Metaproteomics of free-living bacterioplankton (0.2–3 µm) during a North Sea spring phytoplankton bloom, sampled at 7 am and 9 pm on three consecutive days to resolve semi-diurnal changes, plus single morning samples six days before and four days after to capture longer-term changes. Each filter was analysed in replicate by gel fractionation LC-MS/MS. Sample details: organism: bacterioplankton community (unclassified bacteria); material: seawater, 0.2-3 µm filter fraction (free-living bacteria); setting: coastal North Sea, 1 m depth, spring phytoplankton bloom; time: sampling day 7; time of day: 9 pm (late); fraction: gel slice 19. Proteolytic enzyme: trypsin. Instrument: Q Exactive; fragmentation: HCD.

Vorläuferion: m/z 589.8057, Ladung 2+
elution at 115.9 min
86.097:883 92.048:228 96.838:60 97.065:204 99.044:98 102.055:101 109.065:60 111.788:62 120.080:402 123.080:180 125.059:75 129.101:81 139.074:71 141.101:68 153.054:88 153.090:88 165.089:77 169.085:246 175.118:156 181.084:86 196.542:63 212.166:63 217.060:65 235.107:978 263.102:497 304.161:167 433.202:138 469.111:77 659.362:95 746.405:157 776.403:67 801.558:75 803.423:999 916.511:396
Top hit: DFLGSILEER, probability 0.99
Theoretical neutral mass: 1177.5979 Da; Error: -0.9 ppm; Precursor neutral mass: 1177.597 Da
Fragment matches: 86.097 (L/I immonium), 102.055 (E immonium), 120.080 (F immonium), 175.118 (y1), 235.107 (a2), 263.102 (b2), 304.161 (y2), 433.202 (b4), 746.405 (b7), 803.423 (y7), 916.511 (y8)